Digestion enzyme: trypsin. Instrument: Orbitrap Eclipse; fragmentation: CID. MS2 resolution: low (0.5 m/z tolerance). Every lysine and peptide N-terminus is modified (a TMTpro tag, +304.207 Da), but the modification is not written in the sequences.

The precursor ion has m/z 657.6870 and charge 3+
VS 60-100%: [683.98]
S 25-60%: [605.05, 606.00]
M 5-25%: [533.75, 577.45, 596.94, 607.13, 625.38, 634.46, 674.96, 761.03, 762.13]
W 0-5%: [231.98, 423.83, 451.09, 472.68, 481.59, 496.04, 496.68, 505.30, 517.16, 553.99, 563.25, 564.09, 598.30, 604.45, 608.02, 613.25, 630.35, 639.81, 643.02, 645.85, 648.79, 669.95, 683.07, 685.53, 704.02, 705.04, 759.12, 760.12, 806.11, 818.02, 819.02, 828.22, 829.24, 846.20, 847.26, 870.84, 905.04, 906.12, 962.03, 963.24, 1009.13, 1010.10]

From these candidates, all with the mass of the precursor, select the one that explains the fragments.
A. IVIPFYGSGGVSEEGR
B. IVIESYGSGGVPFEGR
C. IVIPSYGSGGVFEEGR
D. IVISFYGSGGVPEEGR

B, that is, IVIESYGSGGVPFEGR. Matched b and y ions: 4 for A, 15 for B, 3 for C and 5 for D.

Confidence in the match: very high
Peaks accounted for:
* 533.75 = b7 2+
* 563.25 = y11 2+
* 577.45 = b8 2+
* 596.94 = b9-H2O 2+ or b9-NH3 2+
* 605.05 = y5
* 630.35 = b3
* 634.46 = b10 2+
* 683.98 = b11 2+
* 704.02 = y6
* 759.12 = b4
* 760.12 = b4 13C
* 761.03 = y7
* 818.02 = y8
* 819.02 = y8 13C
* 962.03 = y10